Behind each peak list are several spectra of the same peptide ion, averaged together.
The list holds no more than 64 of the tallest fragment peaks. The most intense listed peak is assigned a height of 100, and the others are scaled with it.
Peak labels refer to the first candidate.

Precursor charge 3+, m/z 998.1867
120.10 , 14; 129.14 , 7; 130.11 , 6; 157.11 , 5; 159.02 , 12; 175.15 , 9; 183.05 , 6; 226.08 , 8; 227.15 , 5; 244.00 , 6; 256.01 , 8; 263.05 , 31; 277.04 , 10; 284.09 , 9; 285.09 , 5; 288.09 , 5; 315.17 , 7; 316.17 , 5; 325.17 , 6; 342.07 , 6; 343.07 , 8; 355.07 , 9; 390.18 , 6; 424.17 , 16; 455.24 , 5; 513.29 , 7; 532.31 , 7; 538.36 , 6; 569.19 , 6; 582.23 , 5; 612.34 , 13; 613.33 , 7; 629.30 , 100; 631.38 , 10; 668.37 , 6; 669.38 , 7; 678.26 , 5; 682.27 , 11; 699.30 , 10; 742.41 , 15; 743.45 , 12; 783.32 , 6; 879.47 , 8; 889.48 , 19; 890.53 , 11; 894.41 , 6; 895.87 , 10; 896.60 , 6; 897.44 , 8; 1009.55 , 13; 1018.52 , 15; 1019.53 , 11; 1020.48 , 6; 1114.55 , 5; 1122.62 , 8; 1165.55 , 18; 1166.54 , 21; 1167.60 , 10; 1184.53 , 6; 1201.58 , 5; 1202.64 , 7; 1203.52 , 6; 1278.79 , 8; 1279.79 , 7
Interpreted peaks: 175.15 -> y(1), 288.09 -> y(2), 532.31 -> y(4), 629.30 -> y(5), 742.41 -> y(6), 889.48 -> y(7), 1018.52 -> y(8), 1165.55 -> y(9), 1278.79 -> y(10), 895.87 -> y(15)^2+, 244.00 -> b(3), 343.07 -> b(4), 699.30 -> b(7), 1202.64 -> b(12), 612.34 -> y(5)-17, 226.08 -> b(3)-18, 325.17 -> b(4)-18, 569.19 -> b(6)-17, 682.27 -> b(7)-17, 1184.53 -> b(12)-18, 129.14 -> a(2), 120.10 -> immonium F, 159.02 -> immonium W, 890.53 -> y(7) 13C, 1019.53 -> y(8) 13C, 1203.52 -> b(12) 13C
Top hit: GVSVENISSQ(deam)LSPWASALFEFLPPFIR - 0.70; alternatively GVSVEN(deam)ISSQLSPWASALFEFLPPFIR - 0.25

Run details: Species: Zea mays. The technique used to fragment the peptides was HCD. Fragments were measured at unit resolution, so match them within 0.5 m/z.